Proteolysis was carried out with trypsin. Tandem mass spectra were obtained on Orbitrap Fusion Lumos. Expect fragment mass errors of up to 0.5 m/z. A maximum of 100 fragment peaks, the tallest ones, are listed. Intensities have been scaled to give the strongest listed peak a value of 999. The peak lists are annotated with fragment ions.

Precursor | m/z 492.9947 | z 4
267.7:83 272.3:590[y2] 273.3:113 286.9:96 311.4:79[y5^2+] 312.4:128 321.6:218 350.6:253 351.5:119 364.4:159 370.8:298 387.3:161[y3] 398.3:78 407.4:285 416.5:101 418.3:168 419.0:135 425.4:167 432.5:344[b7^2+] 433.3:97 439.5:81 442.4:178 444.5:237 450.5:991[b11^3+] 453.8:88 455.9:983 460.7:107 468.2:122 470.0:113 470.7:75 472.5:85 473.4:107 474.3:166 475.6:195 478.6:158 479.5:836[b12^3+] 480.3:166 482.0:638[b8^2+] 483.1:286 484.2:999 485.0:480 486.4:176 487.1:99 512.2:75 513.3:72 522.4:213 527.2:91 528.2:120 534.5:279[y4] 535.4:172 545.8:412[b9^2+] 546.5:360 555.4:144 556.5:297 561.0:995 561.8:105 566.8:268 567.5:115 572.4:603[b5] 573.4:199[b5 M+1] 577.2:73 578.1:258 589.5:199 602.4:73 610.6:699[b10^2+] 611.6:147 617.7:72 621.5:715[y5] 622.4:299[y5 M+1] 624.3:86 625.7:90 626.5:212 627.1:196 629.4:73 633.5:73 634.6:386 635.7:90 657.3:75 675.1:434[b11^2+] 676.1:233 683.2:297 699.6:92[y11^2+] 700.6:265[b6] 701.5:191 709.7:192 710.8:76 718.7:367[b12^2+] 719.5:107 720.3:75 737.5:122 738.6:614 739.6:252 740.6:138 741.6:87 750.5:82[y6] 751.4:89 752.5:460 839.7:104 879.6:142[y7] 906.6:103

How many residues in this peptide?
Length: 16 residues.

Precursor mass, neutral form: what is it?
1967.950 Da. Working: subtract the proton mass 1.00728 from the m/z, then multiply by 4.

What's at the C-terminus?
Arginine, symbol R.

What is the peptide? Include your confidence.
HHLIAQYVQEESFDPR
Posterior probability: 0.99

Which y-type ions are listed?
y2, y3, y4, y5, y6, y7 and y11.